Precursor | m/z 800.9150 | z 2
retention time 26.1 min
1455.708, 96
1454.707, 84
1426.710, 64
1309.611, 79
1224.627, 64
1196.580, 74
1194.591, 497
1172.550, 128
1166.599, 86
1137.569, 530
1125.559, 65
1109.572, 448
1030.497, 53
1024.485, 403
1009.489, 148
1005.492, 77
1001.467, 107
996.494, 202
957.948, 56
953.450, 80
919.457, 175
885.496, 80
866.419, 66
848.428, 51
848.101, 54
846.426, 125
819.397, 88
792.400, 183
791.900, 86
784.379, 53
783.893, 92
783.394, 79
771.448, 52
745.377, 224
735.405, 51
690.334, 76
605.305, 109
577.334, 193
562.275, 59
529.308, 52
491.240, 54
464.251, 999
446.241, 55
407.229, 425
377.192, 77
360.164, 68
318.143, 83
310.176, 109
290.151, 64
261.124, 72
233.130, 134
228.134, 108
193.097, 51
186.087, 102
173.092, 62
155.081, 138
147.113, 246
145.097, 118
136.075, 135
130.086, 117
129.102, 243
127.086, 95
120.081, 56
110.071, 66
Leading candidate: GYRVEFNSAIGPYK
Confidence: 0.90
Mass error: +6.8 ppm
Matched intensity: 71%
Backbone bonds with an ion: 10 of 13
Organism: Akkermansia muciniphila
Precursor neutral mass: 1599.815 Da
Labelled peaks:
464.251 y4
1137.569 b10
1194.591 b11
1109.572 a10
407.229 y3
1024.485 b9
147.113 y1
129.102 y1-H2O
996.494 a9
577.334 y5
792.400 precursor-NH3^2
155.081 int GP
136.075 Imm-Y
233.130 int PY-CO
130.086 y1-NH3
310.176 y2
605.305 b5
1455.708 b13 13C
127.086 int GP-CO
1166.599 a11
791.900 precursor-H2O^2
1454.707 b13
318.143 int GPY
953.450 b8
377.192 b3
261.124 int PY
360.164 b3-NH3
866.419 b7
1125.559 y10
1426.710 a13
1224.627 y11
120.081 Imm-F
446.241 y4-H2O
193.097 a2
735.405 y7
Likely co-fragmented peptide: ANNTSSNLYQHYYGVQAAMNR [z=3] - b2 186.087, y4 491.240, y5 562.275, y6 690.334, y8 846.426, y9 1009.489, y10 1172.550, y11 1309.611

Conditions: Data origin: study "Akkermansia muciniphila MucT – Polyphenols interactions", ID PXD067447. Biological source: Akkermansia muciniphila ATCC BAA-835. Sample details: strain: MucT (ATCC BAA-835); material: cells; medium: basal medium; treatment: vehicle control; time: 21 h. Proteins were subjected to digestion with trypsin. Instrument: Orbitrap Exploris 480; fragmentation: HCD.